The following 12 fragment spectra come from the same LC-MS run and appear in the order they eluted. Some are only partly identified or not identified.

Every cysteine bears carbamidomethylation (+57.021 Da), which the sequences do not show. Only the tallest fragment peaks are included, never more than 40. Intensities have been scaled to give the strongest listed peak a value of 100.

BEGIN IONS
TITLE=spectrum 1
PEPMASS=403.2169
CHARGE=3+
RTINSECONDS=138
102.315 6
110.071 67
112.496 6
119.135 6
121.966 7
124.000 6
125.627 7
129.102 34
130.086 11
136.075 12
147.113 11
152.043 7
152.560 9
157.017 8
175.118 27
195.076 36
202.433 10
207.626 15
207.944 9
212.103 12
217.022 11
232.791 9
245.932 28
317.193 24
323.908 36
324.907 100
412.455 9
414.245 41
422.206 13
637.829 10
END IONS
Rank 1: no peptide assigned

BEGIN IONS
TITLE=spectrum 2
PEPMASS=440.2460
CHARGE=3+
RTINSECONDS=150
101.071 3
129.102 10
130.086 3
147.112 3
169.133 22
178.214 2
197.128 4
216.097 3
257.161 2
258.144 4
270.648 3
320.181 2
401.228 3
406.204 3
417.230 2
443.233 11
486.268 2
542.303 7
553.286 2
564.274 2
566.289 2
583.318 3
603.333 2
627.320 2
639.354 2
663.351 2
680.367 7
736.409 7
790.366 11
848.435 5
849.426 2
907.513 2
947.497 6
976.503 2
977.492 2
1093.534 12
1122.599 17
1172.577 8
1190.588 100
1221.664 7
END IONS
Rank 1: unassigned

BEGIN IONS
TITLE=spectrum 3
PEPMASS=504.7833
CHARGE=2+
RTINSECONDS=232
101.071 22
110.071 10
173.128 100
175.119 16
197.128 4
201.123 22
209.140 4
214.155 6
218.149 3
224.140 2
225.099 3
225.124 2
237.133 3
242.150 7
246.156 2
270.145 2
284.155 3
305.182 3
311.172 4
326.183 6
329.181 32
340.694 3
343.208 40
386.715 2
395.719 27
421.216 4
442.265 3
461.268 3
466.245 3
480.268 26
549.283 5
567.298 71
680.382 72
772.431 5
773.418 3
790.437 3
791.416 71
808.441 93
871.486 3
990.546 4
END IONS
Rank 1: none found

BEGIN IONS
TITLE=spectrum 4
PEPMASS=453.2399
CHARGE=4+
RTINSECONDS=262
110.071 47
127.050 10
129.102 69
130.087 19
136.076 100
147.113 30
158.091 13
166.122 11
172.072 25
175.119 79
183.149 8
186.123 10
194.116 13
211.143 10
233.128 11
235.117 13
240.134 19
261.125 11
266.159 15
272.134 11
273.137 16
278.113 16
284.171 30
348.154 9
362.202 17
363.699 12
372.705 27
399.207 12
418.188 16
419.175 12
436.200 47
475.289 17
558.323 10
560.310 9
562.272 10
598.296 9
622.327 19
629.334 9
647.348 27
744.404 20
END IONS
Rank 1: none found

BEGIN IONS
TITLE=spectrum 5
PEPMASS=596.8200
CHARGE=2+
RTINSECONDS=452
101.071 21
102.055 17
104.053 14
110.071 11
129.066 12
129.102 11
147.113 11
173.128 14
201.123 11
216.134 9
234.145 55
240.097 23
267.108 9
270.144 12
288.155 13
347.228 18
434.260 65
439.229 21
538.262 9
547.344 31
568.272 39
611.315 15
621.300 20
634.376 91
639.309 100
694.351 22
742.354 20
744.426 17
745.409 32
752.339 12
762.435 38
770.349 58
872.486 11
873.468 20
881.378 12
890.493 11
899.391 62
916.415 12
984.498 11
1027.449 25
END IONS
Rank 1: none found

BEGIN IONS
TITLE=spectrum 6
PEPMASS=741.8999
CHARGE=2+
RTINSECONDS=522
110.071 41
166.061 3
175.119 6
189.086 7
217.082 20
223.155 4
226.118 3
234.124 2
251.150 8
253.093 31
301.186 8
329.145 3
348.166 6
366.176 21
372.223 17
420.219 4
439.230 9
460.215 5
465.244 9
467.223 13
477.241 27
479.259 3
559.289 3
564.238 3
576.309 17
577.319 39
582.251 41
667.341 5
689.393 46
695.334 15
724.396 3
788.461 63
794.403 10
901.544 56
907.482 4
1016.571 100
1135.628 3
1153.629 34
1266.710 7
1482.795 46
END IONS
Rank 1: VTEHVLDEERKK 0.50
Annotated peaks: 110.071 immonium H, 348.166 internal EHV-H2O, 366.176 internal EHV, 439.230 a4, 465.244 internal HVLD, 467.223 b4, 479.259 internal EHVL, 577.319 y9(2+), 689.393 y5, 794.403 b7, 1016.571 y8, 1135.628 y9-H2O, 1153.629 y9, 1482.795 precursor

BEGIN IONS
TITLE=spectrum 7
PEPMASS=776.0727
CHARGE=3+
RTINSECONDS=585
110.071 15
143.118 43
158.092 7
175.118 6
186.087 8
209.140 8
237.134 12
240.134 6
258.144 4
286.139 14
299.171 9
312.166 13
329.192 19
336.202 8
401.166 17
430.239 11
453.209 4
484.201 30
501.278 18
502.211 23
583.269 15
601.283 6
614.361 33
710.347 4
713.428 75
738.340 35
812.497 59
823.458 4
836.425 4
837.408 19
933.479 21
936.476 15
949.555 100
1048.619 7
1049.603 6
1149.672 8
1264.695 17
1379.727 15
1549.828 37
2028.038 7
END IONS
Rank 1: unknown

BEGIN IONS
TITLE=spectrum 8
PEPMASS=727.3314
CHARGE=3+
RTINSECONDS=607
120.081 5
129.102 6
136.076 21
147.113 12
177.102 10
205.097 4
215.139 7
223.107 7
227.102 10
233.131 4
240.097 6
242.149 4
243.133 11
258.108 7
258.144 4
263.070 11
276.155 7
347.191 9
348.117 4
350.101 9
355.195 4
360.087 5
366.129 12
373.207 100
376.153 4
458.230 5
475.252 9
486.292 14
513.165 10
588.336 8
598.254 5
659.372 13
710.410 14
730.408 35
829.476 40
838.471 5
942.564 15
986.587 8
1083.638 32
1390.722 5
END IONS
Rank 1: unidentified

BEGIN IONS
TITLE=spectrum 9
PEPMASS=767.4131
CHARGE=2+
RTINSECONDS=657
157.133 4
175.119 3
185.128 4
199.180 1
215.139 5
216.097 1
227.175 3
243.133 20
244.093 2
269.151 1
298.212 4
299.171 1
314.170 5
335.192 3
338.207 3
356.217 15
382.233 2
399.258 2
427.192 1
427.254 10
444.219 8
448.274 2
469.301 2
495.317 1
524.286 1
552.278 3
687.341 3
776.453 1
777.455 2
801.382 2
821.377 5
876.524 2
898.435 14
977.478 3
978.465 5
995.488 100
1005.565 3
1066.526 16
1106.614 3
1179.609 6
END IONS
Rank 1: unknown

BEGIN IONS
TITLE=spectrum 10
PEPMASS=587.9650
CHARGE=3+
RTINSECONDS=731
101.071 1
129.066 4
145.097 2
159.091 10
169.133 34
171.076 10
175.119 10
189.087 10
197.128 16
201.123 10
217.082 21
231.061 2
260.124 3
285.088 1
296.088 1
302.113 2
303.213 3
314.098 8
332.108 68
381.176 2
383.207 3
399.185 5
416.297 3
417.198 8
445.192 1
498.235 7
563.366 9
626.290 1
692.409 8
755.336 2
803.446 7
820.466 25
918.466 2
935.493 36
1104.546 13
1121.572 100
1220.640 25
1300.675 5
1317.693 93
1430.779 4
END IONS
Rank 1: unidentified

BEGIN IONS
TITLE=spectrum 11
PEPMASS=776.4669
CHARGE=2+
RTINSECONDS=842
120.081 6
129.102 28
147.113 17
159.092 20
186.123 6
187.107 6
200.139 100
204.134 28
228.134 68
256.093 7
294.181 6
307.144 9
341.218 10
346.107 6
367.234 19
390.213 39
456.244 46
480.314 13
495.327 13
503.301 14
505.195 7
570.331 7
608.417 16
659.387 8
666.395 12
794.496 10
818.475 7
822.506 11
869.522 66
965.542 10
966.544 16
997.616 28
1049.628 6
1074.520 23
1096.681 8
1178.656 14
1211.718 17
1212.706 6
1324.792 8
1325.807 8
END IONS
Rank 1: not identified

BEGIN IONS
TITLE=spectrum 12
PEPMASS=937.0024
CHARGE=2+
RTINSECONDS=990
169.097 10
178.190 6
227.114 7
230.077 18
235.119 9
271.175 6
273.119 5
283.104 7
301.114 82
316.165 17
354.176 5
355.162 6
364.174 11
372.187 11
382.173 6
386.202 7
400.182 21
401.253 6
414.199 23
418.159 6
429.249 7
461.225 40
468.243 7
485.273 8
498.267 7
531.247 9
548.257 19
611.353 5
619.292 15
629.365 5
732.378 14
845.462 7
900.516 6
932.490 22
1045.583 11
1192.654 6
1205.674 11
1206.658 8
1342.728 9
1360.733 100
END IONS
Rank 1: unassigned

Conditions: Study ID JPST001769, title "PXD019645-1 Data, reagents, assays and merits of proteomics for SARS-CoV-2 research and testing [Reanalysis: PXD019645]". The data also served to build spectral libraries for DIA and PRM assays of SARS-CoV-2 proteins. Proteolytic enzyme: trypsin. Recorded on Orbitrap Fusion Lumos.